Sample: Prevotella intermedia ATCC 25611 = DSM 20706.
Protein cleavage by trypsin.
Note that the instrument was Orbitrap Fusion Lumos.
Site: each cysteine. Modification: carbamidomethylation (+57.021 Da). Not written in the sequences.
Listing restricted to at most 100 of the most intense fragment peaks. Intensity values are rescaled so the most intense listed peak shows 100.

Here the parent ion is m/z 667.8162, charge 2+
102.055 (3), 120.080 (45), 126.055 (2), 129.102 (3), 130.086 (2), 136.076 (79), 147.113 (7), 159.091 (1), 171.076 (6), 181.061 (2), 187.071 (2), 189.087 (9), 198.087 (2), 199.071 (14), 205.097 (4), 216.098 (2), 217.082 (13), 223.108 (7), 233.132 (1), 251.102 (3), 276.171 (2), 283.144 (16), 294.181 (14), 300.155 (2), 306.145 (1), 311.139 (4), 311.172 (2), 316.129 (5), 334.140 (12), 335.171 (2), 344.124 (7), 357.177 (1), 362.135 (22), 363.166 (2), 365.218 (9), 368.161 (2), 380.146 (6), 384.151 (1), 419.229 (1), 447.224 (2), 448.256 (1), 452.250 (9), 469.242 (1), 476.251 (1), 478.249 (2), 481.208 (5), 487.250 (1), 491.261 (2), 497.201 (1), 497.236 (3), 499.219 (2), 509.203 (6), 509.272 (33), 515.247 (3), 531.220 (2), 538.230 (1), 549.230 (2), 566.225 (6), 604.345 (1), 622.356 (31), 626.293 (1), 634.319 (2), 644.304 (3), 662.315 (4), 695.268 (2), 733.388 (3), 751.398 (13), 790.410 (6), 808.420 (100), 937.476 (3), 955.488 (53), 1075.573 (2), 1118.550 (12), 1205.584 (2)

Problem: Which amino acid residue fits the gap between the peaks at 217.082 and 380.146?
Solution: The residue matching the gap of 163.064 is tyrosine (Y), residue mass 163.063.

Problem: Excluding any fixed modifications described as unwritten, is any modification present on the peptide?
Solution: No, none to report.

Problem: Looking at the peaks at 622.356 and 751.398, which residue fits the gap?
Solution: The gap comes to 129.042. The residue that fits is glutamate (E), residue mass 129.043.

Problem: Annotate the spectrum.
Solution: y1+ at 147.113 | y2+ at 294.181 | y3+ at 365.218 | y4+ at 452.250 | y5+ at 509.272 | y6+ at 622.356 | y7+ at 751.398 | y8+ at 808.420 | y9+ at 955.488 | y9++ at 478.249 | y10+ at 1118.550 | y11+ at 1205.584 | b2+ at 217.082 | b3+ at 380.146 | y1-H2O+ at 129.102 | y1-NH3+ at 130.086 | y2-H2O+ at 276.171 | y5-H2O+ at 491.261 | y6-H2O+ at 604.345 | y7-H2O+ at 733.388 | y8-H2O+ at 790.410 | y9-H2O+ at 937.476 | y9-H2O++ at 469.242 | b2-H2O+ at 199.071 | b3-H2O+ at 362.135 | b4-H2O+ at 509.203 | b5-H2O+ at 566.225 | b6-H2O+ at 695.268 | a1+ at 102.055 | a2+ at 189.087 | int. GE at 187.071 | int. GSA-H2O at 198.087 | int. FG at 205.097 | int. GSA at 216.098 | int. SY-CO at 223.108 | int. SY at 251.102 | int. YF-CO at 283.144 | int. GEI at 300.155 | int. SAF at 306.145 | int. YF at 311.139 | int. FGE-H2O at 316.129 | int. FGE at 334.140 | int. GEIG at 357.177 | int. GSAF at 363.166 | int. YFG at 368.161 | int. FGEI at 447.224 | int. YFGE at 497.201 | immonium F at 120.080 | immonium Y at 136.076

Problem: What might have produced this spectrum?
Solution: ESYFGEIGSAFK
ID confidence: 0.99

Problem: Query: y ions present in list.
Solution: y1, y2, y3, y4, y5, y6, y7, y8, y9, y10 and y11.

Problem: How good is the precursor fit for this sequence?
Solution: Error in ppm: -0.9 (calculated m/z 667.8168).

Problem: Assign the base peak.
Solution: Ion: y8+. m/z: 808.420. Corresponds to the last 8 residues (GEIGSAFK), charge 1+.